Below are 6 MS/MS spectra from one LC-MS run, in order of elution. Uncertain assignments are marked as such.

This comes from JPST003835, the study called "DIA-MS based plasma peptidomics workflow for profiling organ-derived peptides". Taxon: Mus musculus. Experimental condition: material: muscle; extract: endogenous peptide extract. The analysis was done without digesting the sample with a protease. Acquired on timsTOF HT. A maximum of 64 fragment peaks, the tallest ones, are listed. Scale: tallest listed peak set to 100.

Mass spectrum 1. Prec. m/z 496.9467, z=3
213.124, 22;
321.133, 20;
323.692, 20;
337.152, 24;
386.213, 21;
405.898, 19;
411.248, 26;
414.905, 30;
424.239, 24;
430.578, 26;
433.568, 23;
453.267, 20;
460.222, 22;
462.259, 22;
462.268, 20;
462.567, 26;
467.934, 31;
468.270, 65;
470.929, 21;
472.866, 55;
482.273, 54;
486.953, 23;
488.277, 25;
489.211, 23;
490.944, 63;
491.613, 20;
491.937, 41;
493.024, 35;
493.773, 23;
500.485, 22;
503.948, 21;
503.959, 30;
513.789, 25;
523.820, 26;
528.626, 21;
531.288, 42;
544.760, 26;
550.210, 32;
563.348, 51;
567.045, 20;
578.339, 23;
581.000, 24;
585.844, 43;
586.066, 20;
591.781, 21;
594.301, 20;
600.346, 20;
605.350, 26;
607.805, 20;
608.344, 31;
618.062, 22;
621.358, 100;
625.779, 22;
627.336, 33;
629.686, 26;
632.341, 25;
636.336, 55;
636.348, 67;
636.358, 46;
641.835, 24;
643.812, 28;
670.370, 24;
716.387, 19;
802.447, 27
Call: SLRSSRLGTTRAPS
Probability correct: 90%
PTMs: none | Formula: C60H109N23O21 | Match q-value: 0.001 | Taxon: Mus musculus
Explained peaks: 467.934 [y_13^3], 490.944 [p-H2O^3], 531.288 [b_5], 608.344 [b_11^2], 632.341 [y_6], 636.348 [y_12-NH3^2], 670.370 [b_6-NH3], 802.447 [y_8]

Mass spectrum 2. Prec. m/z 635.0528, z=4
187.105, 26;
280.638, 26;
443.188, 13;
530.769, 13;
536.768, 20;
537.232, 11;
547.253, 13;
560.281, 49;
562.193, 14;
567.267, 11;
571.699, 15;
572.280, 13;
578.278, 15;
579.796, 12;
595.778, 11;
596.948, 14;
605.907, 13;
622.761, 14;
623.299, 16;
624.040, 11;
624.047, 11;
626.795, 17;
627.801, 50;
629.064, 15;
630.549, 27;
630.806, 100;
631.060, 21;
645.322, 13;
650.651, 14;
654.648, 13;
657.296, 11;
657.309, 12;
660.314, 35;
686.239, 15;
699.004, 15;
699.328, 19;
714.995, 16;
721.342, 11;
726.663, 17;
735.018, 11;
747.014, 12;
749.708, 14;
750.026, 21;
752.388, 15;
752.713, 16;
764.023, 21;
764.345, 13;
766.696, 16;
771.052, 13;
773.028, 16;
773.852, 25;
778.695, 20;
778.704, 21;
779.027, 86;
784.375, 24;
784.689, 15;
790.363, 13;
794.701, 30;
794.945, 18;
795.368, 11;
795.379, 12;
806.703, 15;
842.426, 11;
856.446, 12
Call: SVSSSSYRRMFGGSGTSSRPSSNR
Probability correct: 60%
Explained peaks: 187.105 [b_2], 280.638 [y_5^2], 560.281 [y_5], 630.549 [p-H2O^4], 630.806 [p-NH3^4], 631.060 [p-NH3^4+i], 721.342 [b_21^3], 764.345 [y_15^2], 773.852 [b_15^2], 784.375 [y_22^3]

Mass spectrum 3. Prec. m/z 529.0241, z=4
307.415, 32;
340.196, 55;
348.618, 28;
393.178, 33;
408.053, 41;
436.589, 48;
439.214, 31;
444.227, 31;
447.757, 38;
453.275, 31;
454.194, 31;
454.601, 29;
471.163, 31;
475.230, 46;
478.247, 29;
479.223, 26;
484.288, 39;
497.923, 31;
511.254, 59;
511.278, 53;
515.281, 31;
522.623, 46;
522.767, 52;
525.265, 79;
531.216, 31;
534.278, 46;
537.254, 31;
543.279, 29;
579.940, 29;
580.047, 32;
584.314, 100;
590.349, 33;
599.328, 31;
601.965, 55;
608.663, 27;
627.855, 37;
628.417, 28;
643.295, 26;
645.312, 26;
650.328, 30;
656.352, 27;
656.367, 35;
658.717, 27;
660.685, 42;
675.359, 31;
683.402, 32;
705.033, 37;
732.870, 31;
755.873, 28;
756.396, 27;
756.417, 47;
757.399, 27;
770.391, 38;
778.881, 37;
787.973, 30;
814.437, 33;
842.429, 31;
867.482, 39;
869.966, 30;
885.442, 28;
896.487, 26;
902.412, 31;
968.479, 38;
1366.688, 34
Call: DISIQSLGPCRESVAPGVSPT
Probability correct: 45%
Explained peaks: 650.328 [b_12^2], 757.399 [b_7], 770.391 [b_15-NH3^2], 778.881 [b_15^2], 814.437 [b_8]

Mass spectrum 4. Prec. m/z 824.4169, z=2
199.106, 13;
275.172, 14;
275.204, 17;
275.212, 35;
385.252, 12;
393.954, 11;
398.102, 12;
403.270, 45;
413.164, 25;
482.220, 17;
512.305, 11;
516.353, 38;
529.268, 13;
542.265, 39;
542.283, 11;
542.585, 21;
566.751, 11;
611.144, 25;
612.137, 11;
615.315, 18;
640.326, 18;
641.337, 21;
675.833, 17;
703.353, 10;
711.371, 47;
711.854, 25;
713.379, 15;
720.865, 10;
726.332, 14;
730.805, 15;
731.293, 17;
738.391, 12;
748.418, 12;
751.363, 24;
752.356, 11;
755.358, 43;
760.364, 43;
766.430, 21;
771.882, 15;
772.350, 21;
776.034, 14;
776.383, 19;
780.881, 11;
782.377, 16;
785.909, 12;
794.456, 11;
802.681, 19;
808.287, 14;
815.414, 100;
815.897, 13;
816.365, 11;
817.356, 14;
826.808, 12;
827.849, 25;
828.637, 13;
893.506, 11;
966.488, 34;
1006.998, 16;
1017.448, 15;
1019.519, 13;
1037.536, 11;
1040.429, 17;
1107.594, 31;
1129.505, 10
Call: PEGEKVDFDDIQKK
Probability correct: 99%
PTMs: none | Formula: C72H114N18O26 | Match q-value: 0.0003 | Taxon: Mus musculus
Explained peaks: 199.106 [a_2], 275.204 [y_2], 403.270 [y_3], 413.164 [b_4], 516.353 [y_4], 566.751 [b_10^2], 640.326 [b_6], 711.371 [y_12^2], 751.363 [b_13^2], 755.358 [b_7], 815.414 [p-H2O^2], 815.897 [p-NH3^2], 1017.448 [b_9]

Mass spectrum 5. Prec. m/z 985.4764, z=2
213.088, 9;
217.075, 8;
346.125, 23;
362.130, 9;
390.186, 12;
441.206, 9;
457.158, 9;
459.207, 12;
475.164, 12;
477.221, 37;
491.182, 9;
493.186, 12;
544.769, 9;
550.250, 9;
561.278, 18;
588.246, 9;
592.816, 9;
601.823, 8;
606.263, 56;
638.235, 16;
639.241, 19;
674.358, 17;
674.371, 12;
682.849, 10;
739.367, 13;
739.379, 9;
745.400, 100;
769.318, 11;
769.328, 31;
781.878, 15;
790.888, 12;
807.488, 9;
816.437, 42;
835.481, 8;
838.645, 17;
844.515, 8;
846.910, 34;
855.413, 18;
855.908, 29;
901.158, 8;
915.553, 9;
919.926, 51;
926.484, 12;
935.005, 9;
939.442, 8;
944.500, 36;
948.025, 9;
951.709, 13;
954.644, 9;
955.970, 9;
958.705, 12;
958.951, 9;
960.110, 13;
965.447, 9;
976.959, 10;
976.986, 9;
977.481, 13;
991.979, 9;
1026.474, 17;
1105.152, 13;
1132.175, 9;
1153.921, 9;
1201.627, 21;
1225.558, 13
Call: EFQRLAAQSGLYESEEL
Probability correct: 99%
PTMs: none | Formula: C86H132N22O31 | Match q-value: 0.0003 | Taxon: Mus musculus
Explained peaks: 346.125 [internal-ESE], 390.186 [y_3], 459.207 [y_4-H2O], 475.164 [internal-ESEE], 477.221 [y_4], 544.769 [b_10^2], 561.278 [b_4], 588.246 [y_5-H2O], 592.816 [b_11-NH3^2], 606.263 [y_5], 674.358 [b_5], 682.849 [b_12^2], 745.400 [b_6], 769.328 [y_6], 781.878 [b_14-H2O^2], 790.888 [b_14^2], 816.437 [b_7], 846.910 [b_15-NH3^2], 855.413 [b_15^2], 855.908 [b_15^2+i], 919.926 [b_16^2], 926.484 [b_8-H2O], 939.442 [y_8], 944.500 [b_8], 976.959 [p-NH3^2], 1026.474 [y_9], 1201.627 [b_11], 1225.558 [y_11]

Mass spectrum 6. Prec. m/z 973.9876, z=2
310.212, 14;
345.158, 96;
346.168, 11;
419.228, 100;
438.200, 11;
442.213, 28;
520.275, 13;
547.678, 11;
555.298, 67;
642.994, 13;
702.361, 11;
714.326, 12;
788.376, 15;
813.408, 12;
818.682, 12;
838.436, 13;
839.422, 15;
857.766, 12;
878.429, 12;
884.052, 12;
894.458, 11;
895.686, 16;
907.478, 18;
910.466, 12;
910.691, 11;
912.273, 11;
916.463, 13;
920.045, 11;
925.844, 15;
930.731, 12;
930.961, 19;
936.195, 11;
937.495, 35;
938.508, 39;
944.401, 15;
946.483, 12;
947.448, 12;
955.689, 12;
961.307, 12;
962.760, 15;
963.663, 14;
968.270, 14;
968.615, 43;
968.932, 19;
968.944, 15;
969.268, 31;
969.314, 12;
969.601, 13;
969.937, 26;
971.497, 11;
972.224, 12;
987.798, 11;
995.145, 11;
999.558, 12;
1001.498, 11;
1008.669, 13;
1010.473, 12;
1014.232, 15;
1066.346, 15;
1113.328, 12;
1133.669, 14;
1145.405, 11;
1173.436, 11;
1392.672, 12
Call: NMVPIPWVSGTSASTPVFG
Probability correct: 90%
PTMs: none | Formula: C89H135N21O26S | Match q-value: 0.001
Explained peaks: 310.212 [internal-VPI], 345.158 [b_3], 419.228 [y_4], 442.213 [b_4], 520.275 [y_5], 555.298 [b_5], 838.436 [b_7], 937.495 [b_8], 1010.473 [y_11], 1392.672 [y_14]